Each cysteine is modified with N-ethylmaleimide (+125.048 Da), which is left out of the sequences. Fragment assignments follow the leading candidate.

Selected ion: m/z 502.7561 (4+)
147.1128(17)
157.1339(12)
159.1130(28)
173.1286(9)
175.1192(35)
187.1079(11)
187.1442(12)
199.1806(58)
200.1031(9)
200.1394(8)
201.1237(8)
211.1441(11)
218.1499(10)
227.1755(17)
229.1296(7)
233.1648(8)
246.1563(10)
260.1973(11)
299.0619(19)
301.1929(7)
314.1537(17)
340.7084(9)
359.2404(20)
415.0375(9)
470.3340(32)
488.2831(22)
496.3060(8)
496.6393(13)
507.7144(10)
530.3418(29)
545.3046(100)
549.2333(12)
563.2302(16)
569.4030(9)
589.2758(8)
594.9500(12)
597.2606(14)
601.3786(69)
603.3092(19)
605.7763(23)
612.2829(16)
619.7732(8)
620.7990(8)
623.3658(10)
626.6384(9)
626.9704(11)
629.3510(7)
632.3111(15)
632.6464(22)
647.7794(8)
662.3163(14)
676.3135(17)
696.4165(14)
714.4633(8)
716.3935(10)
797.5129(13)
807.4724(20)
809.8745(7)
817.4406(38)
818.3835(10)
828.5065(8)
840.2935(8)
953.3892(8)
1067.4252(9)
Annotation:
- 175.1192: y1
- 530.3418: y4
- 601.3786: y5
- 301.1929: y5^2
- 714.4633: y6
- 828.5065: y7
- 629.3510: y11^2
- 632.3111: y16^3
- 647.7794: b11^2
- 200.1394: y3-NH3^2
- 314.1537: a2
- 632.6464: y16^3 13C
Candidates:
* LCSNHADSLNNLANIKR | 99%
Molecular formula: C83H138N28O28S | Calculated mass: 2006.9956 Da | Precursor mass error: -0.2 ppm | Cleavages seen: 7 of 16 | Protein: UDP-N-acetylglucosamine--peptide N-acetylglucosaminyltransferase 110 kDa subunit (sxc, Q7KJA9) | Residues: 351-367 | Species: Drosophila melanogaster | Order not shown by the fragments: C2-A6, D7-N10, N14-K16

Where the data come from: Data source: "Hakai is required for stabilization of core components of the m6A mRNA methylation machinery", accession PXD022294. The sample derives from Drosophila melanogaster. Sample conditions: strain: S2R+; material: cells; genotype: control knockdown (lacZ dsRNA). Digestion was done with trypsin. Recorded with HCD fragmentation (instrument: Q Exactive Plus).